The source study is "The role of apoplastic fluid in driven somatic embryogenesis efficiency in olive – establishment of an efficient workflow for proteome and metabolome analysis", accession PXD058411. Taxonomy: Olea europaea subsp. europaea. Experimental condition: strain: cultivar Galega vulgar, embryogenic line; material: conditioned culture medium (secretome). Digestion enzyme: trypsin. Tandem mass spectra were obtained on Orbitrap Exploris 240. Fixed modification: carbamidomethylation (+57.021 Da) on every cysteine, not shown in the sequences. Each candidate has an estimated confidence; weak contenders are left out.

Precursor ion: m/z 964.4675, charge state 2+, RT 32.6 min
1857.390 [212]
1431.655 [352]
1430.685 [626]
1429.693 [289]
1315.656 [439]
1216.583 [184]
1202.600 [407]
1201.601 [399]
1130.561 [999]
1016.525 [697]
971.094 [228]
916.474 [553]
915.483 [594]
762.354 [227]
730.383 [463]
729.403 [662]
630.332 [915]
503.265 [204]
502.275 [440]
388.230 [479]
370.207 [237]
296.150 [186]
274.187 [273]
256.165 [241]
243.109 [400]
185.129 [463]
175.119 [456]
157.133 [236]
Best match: LAANQDNANTWVQNNVR
Est. probability: 99%
Other possibilities: none close
Calculated monoisotopic mass: 1926.9296 Da; Mass error: -4.8 ppm; Matched intensity: 76%; Bonds covered: 15 of 16; Protein: Glucan endo-1,3-beta-glucosidase, acidic-like (OLEA9_A066957, A0A8S0T8E1); Protein's organism: Olea europaea; Precursor neutral mass: 1926.920 Da; Stretches of unproven order: L1-A2
Explained peaks:
- y_9, 1130.561
- y_5, 630.332
- y_8, 1016.525
- y_6, 729.403
- y_12, 1430.685
- y_7, 915.483
- y_3, 388.230
- b_2, 185.129
- y_1, 175.119
- y_4, 502.275
- y_11, 1315.656
- y_10 iso1, 1202.600
- NQ internal, 243.109
- y_10, 1201.601
- y_2, 274.187
- b_3, 256.165
- b_4, 370.207
- a_2, 157.133